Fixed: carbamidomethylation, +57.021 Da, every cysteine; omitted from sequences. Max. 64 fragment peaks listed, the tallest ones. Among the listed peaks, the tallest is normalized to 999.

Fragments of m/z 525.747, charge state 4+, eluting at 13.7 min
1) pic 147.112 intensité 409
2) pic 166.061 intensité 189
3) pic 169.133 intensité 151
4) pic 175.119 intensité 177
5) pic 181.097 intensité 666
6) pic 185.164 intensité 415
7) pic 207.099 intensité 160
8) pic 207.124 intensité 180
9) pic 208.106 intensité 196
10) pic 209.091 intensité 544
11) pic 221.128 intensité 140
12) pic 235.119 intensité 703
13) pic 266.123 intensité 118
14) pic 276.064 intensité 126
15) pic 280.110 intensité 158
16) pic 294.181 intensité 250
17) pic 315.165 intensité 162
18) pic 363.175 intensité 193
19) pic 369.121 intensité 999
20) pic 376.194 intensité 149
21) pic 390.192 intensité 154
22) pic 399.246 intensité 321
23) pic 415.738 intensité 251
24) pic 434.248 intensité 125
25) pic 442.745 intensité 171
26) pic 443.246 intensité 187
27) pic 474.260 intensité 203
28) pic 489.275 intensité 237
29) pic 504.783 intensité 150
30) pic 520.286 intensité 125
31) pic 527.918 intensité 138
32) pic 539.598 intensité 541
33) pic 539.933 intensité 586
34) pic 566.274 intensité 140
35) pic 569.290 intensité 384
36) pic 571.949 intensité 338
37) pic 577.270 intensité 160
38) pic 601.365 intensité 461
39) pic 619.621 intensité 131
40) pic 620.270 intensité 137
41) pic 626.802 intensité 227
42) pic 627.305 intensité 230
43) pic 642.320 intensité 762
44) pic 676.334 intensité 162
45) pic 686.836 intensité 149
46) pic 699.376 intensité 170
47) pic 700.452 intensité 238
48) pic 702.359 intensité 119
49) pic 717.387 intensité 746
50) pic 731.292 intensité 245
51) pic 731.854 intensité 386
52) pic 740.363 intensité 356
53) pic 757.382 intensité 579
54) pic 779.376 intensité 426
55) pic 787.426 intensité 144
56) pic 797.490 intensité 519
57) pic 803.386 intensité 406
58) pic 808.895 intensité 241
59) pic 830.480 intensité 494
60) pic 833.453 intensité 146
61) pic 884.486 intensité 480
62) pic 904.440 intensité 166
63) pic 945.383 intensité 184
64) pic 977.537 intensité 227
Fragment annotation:
ion	m/z
y1	147.112
y4	474.260
y6	717.387
y7	830.480
y7^2	415.738
y8	977.537
y8^2	489.275
y9^2	569.290
y10^2	626.802
y11^2	676.334
y12^2	740.363
y13^2	808.895
y13^3	539.598
y14^3	571.949
y6-H2O	699.376
y12-NH3^2	731.854
b2-H2O	209.091
b3-H2O	369.121
b6-H2O	731.292
b8-H2O	945.383
int(PHQ)	363.175
int(PHQVD)	577.270
y13^3+i	539.933
y10^2+i	627.305
Call: EPCPHQVDCFLSRPTEK (almost certain, 99%)
Modified residues: only the fixed ones
Elemental formula: C89H138N26O29S2
Calculated monoisotopic mass: 2098.9564 Da
Explained intensity: 45%
Cleavages seen: 11 of 16
Residues the ladder does not order: E1-C3, S12-R13, P14-E16
Probable second peptide in the scan: RLEAGDHPVELLAR (3+), giving y1 175.119, y5 601.365, b6 642.320, b7 779.376, y7 797.490

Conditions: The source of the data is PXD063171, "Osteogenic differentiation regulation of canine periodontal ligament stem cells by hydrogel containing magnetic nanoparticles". Organism(s): Canis lupus lupus. Conditions of this sample: material: periodontal ligament stem cells. Proteins were proteolysed with trypsin. Instrument of acquisition: Q Exactive.